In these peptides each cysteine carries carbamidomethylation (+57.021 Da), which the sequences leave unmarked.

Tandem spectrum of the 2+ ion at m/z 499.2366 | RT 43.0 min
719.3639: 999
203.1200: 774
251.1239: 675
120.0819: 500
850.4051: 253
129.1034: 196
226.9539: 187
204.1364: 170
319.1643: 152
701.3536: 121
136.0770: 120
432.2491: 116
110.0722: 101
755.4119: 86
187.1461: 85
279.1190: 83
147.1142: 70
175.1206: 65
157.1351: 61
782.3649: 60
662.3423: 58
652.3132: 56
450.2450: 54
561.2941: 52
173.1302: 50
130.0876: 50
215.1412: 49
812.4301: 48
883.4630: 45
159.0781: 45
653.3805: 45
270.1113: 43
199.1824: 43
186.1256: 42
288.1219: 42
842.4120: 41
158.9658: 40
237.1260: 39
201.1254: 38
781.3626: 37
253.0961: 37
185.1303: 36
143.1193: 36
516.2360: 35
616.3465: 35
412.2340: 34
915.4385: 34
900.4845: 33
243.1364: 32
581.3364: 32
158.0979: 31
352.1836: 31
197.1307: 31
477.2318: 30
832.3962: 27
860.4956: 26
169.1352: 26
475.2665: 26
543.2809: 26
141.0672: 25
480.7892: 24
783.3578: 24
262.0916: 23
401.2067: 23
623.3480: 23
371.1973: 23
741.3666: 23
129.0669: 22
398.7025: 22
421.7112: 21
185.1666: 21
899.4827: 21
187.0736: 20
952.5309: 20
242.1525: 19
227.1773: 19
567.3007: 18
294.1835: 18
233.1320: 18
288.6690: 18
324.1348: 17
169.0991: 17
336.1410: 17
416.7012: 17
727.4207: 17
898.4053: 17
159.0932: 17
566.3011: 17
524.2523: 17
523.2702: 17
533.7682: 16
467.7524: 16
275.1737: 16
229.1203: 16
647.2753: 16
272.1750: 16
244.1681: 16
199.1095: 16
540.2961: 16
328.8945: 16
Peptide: FMGTELN[Deamidated]GK - 99%
Monoisotopic mass: 996.4586 Da
Error: +0.0 ppm
Neutral mass: 996.459 Da
Stretches of unproven order: none
Peaks accounted for: 147.1142 (y1), 204.1364 (y2), 319.1643 (y3), 432.2491 (y4), 561.2941 (y5), 662.3423 (y6), 719.3639 (y7), 850.4051 (y8), 279.1190 (b2), 336.1410 (b3), 129.1034 (y1-18), 130.0876 (y1-17), 186.1256 (y2-18), 543.2809 (y5-18), 701.3536 (y7-18), 832.3962 (y8-18), 416.7012 (y8-18^2), 251.1239 (a2), 141.0672 (GT-18 internal), 159.0781 (GT internal), 201.1254 (LN[Deamidated]-28 internal), 215.1412 (EL-28 internal), 229.1203 (LN[Deamidated] internal), 243.1364 (EL internal), 270.1113 (GTE-18 internal), 288.1219 (GTE internal), 401.2067 (GTEL internal), 120.0819 (F immonium)

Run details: Organism of origin: Homo sapiens. Protease: trypsin. The spectra were recorded on Orbitrap Fusion Lumos.